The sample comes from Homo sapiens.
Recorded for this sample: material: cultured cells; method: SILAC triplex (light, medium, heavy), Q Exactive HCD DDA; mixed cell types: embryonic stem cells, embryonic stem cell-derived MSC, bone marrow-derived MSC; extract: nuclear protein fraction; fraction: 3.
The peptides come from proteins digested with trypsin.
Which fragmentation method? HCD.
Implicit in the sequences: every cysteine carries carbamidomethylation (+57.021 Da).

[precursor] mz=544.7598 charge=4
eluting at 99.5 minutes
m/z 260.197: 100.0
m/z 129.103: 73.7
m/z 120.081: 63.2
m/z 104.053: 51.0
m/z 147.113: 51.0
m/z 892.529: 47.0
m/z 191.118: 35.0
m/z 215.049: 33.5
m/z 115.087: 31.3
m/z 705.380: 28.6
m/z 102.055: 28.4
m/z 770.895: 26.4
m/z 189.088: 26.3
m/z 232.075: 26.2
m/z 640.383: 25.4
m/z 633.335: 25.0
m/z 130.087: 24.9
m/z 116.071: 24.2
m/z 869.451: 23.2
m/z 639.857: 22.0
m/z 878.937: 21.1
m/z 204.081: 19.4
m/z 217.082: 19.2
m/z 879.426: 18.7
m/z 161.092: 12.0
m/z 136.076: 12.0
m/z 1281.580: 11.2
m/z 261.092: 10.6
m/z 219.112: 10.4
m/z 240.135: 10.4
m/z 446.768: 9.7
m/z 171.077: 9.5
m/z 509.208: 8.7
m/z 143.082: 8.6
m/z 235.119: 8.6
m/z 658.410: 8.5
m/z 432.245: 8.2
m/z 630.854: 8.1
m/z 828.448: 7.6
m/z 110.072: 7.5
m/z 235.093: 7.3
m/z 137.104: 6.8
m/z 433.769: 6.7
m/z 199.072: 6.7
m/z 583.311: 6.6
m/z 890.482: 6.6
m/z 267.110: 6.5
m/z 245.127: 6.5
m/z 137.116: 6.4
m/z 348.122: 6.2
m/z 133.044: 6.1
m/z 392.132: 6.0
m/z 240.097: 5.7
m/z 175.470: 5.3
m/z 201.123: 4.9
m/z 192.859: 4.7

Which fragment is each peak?
y1 +K at 147.113; y2 +I at 260.197; y4 +GD at 432.245; y6 +IL at 658.410; y8 +PH at 892.529; y8^2 at 446.768; y11^2 +EEK at 639.857; y12^2 +M at 705.380; y13^2 +M at 770.895; y15^2 +SE at 878.937; b2 +AC at 232.075; y1-H2O at 129.103; y1-NH3 at 130.087; y11-H2O^2 at 630.854; a2 at 204.081; internal ST-CO at 161.092; internal ST-H2O at 171.077; internal ST at 189.088; internal SE-H2O at 199.072; internal SE at 217.082; internal PH at 235.119; internal EM at 261.092; internal SEM at 348.122; internal EMM at 392.132; internal PHILGD at 633.335; imm E at 102.055; imm M at 104.053; imm H at 110.072; imm C(cam) at 133.044

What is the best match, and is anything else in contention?
#1 ACSTSEMMEEKPHILGDIK [99%]

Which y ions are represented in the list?
y1, y2, y4, y6, y8, y11, y12, y13 and y15.

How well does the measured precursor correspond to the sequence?
With a calculated m/z of 544.7575, the error comes to +4.2 ppm.

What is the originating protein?
Dystonin (DST, Q03001), residues 3304 to 3322.